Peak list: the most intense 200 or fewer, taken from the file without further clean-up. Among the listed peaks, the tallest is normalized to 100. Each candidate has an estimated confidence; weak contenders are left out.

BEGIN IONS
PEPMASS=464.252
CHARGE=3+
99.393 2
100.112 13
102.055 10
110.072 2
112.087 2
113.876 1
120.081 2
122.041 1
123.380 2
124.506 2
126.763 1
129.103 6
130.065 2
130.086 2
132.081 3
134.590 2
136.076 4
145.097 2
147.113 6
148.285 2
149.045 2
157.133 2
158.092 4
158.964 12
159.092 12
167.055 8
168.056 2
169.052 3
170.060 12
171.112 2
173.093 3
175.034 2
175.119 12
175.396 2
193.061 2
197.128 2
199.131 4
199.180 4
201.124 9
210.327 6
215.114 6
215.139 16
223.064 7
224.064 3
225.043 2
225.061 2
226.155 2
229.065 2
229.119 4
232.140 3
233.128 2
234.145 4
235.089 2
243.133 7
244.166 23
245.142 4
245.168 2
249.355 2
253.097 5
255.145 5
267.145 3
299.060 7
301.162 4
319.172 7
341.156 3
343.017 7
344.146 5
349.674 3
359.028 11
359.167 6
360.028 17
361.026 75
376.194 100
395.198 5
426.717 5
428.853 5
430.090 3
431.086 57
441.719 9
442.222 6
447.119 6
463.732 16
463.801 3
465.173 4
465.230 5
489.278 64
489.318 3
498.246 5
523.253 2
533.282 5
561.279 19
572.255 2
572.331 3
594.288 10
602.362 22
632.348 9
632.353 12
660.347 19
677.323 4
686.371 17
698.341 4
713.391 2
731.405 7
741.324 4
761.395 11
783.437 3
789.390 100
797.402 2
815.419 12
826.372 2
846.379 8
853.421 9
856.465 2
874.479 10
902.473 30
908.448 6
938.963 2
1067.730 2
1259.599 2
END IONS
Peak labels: y(1)+ = 175.119; y(2)+ = 232.140; y(3)+ = 319.172; y(4)+ = 376.194; y(5)+ = 489.278; y(5)++ = 245.142; y(6)+ = 602.362; y(7)+ = 731.405; b(3)+ = 301.162; b(5)+ = 561.279; b(6)+ = 660.347; b(7)+ = 789.390; b(7)++ = 395.198; b(8)+ = 902.473; y(1)-NH3+ = 158.092; y(2)-NH3+ = 215.114; y(4)-NH3+ = 359.167; y(7)-H2O+ = 713.391; a(5)+ = 533.282; a(6)+ = 632.353; a(7)+ = 761.395; a(8)+ = 874.479; int IG = 171.112; int VE-CO = 201.124; int EI-CO = 215.139; int VE = 229.119; int EI = 243.133; imm. E = 102.055; imm. R-NH3 = 112.087; imm. Y = 136.076
Proposed sequence: SGRPYVEIIGSGR (0.99)
Matched intensity: 48%; Cleavages seen: 9 of 12; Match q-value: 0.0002; Species: Nitrososphaera viennensis; Observed mass: 1389.734 Da

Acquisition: Organism: Nitrososphaera viennensis EN76. The sample: strain: EN76; material: membrane fraction; medium: freshwater medium with ammonium chloride and pyruvate; setting: continuous bioreactor culture; extract: n-dodecyl-beta-D-maltoside solubilised membrane proteins, gel bands. Protease: trypsin. The mass spectrometer was Q Exactive HF. Note that fragments of known charge are reported as if singly charged.